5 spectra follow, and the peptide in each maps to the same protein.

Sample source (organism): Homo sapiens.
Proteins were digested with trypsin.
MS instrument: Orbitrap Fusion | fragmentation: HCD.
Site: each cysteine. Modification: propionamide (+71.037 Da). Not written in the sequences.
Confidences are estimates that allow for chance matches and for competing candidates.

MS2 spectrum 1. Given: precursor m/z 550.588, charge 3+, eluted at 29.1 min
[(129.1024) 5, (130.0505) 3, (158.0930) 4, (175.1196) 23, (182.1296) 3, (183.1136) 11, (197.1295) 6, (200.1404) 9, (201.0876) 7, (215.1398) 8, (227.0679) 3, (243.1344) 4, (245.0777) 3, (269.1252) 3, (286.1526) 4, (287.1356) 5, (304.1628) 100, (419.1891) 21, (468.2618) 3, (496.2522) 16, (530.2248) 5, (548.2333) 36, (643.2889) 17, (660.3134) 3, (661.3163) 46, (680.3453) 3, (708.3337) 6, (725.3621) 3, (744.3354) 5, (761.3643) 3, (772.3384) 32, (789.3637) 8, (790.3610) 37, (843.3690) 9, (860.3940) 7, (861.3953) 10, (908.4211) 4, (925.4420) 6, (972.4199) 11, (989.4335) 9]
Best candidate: QVREM(ox)EAELEDER - 99%
Ions assigned:
y1-NH3: 158.0930
y1: 175.1196
a2: 200.1404
internal-EA: 201.0876
internal-EL-CO: 215.1398
internal-ED-H2O: 227.0679
internal-EL: 243.1344
internal-ED: 245.0777
y2-H2O: 286.1526
y2-NH3: 287.1356
y2: 304.1628
y3: 419.1891
b4-NH3: 496.2522
y4-H2O: 530.2248
y4: 548.2333
b5-NH3: 643.2889
b5: 660.3134
y5: 661.3163
b6-CH4SO: 725.3621
a6: 761.3643
b6-NH3: 772.3384
b6: 789.3637
y6: 790.3610
b7-NH3: 843.3690
b7: 860.3940
y7: 861.3953
b8-CH4SO: 925.4420
b8-NH3: 972.4199
b8: 989.4335

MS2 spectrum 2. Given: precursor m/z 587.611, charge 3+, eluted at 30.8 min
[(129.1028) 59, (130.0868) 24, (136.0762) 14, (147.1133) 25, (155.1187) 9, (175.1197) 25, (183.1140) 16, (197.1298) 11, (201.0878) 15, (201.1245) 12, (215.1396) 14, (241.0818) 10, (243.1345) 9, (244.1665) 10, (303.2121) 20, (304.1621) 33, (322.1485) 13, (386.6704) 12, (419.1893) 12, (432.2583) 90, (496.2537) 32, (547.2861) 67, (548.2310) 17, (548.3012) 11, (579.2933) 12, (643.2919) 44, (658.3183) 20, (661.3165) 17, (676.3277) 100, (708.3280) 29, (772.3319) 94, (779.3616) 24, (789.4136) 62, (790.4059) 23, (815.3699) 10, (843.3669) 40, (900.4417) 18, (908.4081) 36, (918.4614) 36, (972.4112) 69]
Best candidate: (pyro)-QVREM(ox)EAELEDERK - 99%
Ions assigned:
y1-H2O: 129.1028
y1-NH3: 130.0868
y1: 147.1133
a2: 183.1140
internal-EA: 201.0878
internal-EL-CO: 215.1396
internal-EL: 243.1345
y2: 303.2121
b5 2+: 322.1485
b6 2+: 386.6704
y3: 432.2583
b4: 496.2537
y4: 547.2861
b5-CH4SO: 579.2933
b5: 643.2919
y5-H2O: 658.3183
y5: 676.3277
b6: 772.3319
y6: 789.4136
a7: 815.3699
b7: 843.3669
y7-H2O: 900.4417
y7: 918.4614
b8: 972.4112

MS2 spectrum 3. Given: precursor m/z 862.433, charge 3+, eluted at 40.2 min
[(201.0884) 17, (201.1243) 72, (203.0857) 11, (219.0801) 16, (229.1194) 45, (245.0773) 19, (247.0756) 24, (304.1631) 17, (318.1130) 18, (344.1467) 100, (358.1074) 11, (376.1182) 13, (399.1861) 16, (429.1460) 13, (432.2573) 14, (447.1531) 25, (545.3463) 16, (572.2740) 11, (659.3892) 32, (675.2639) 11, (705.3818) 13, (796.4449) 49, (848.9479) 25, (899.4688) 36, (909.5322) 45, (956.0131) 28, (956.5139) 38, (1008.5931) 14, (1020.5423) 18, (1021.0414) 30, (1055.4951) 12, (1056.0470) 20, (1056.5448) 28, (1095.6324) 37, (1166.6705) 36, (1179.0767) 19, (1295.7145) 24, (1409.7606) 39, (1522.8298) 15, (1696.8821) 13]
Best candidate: VEDMAELTCLNEASVLHNLKER - 99%
Ions assigned:
internal-AE: 201.0884
a2: 201.1243
internal-MA: 203.0857
internal-DM-CO: 219.0801
b2: 229.1194
internal-ED: 245.0773
internal-DM: 247.0756
y2: 304.1631
internal-DMA: 318.1130
b3: 344.1467
internal-EDM-H2O: 358.1074
internal-EDM: 376.1182
y3: 432.2573
internal-EDMA: 447.1531
y4: 545.3463
y5: 659.3892
b6: 675.2639
y12 2+: 705.3818
y6: 796.4449
y14 2+: 848.9479
y15 2+: 899.4688
y7: 909.5322
y16 2+: 956.0131
y16 2+ 13C: 956.5139
y8: 1008.5931
y17 2+: 1020.5423
y17 2+ 13C: 1021.0414
y18 2+: 1056.0470
y18 2+ 13C: 1056.5448
y9: 1095.6324
y10: 1166.6705
y20 2+: 1179.0767
y11: 1295.7145
y12: 1409.7606
y13: 1522.8298
y14: 1696.8821

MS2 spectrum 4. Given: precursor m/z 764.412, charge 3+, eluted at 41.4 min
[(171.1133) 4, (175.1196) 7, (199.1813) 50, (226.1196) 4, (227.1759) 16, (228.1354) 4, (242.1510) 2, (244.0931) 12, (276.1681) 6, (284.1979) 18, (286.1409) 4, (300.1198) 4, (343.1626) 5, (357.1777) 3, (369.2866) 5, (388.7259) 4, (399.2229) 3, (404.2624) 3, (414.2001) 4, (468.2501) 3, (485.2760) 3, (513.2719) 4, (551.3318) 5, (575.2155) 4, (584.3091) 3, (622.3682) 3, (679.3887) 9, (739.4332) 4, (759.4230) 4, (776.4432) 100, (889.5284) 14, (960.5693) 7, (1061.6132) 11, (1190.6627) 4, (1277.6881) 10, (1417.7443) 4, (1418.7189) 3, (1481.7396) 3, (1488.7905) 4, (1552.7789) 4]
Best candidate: IIGLDQVAGM(ox)SETALPGAFKTR - 99%
Ions assigned:
internal-IG: 171.1133
y1: 175.1196
a2: 199.1813
internal-PGA: 226.1196
b2: 227.1759
internal-QV: 228.1354
internal-DQ: 244.0931
y2: 276.1681
b3: 284.1979
internal-GLD: 286.1409
internal-DQV: 343.1626
internal-LDQ: 357.1777
y7 2+: 388.7259
internal-IGLD: 399.2229
y3: 404.2624
internal-GLDQ: 414.2001
y4: 551.3318
y5: 622.3682
y6: 679.3887
b7: 739.4332
y7-NH3: 759.4230
y7: 776.4432
y8: 889.5284
y9: 960.5693
y10: 1061.6132
y11: 1190.6627
y12: 1277.6881
y14-CH4SO: 1417.7443
y14: 1481.7396
y15-CH4SO: 1488.7905
y15: 1552.7789

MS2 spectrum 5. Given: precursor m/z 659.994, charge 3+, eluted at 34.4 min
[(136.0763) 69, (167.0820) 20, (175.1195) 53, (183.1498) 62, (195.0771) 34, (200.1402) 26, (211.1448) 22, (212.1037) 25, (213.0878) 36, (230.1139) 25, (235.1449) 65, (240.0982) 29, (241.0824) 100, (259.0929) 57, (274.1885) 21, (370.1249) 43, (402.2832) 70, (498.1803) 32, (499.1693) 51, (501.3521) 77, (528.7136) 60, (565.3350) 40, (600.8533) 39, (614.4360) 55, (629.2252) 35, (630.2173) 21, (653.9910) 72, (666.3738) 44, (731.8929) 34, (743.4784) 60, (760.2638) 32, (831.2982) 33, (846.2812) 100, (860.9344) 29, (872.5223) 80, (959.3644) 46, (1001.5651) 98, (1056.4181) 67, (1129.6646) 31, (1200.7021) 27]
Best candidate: QEEEMMAKEEELVKVR - 99%
Ions assigned:
y1: 175.1195
internal-AK: 200.1402
a2: 230.1139
b2-H2O: 240.0982
b2-NH3: 241.0824
internal-EE: 259.0929
y2: 274.1885
b3-NH3: 370.1249
y3: 402.2832
b4-H2O: 498.1803
b4-NH3: 499.1693
y4: 501.3521
y9 2+: 565.3350
y10 2+: 600.8533
y5: 614.4360
b5-H2O: 629.2252
precursor-H2O 3+: 653.9910
y11 2+: 666.3738
y12 2+: 731.8929
y6: 743.4784
b6-H2O: 760.2638
b7-H2O: 831.2982
y14 2+: 860.9344
y7: 872.5223
y8: 1001.5651
y9: 1129.6646
y10: 1200.7021

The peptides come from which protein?
Myosin-9 (MYH9, P35579).